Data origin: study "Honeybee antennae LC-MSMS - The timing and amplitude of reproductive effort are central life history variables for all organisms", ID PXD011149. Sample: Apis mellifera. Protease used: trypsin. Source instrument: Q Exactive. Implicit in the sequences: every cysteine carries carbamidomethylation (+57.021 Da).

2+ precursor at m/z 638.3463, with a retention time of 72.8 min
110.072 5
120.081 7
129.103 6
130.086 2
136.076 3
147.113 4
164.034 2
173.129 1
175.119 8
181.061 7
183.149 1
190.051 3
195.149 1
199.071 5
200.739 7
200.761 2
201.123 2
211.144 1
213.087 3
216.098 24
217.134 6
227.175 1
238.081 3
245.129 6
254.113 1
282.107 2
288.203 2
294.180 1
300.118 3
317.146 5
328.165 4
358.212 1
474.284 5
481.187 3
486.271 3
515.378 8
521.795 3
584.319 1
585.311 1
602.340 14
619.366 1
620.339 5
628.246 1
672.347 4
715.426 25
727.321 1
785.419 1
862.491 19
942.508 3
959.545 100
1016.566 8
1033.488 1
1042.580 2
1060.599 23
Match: SQTPFIQWLR, 99%
Modifications: none; Formula: C60H90N16O15; Explained intensity: 73%; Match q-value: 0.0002; Species: Apis mellifera; Observed mass: 1274.678 Da
Matched peaks: y7 = 959.545, y5 = 715.426, b2 = 216.098, y8 = 1060.599, y6 = 862.491, y4 = 602.340, y1 = 175.119, immonium F = 120.081, int. PF-CO = 217.134, int. PF = 245.129, b2-NH3 = 199.071, b3 = 317.146, y3 = 474.284, int. PFIQW = 672.347, int. PFIQ = 486.271, b3-NH3 = 300.118, y8-H2O^2+ = 521.795, y2 = 288.203, y8-H2O = 1042.580, y5^2+ = 358.212, y4-NH3 = 585.311